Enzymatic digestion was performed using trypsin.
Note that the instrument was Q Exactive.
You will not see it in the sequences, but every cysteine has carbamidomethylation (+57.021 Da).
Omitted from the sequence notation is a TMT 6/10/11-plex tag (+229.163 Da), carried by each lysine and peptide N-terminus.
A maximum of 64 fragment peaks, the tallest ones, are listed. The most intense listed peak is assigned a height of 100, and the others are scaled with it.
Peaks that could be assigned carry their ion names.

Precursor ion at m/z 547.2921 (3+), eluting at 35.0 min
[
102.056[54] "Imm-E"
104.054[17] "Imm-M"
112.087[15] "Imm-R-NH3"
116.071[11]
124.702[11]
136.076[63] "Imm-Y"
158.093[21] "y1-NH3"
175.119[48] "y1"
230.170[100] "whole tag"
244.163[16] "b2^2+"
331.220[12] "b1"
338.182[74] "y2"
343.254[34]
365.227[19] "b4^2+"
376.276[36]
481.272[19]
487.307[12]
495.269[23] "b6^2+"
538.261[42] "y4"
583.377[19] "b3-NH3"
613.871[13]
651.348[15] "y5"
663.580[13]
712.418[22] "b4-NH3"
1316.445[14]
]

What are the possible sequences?
TRLEMEIAEYR
Match confidence: very strong, 99%

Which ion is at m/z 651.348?
The peak at m/z 651.348 is assigned to y5, which represents the last 5 residues (IAEYR), charge 1+.

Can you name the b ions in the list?
b1, b2, b4 and b6.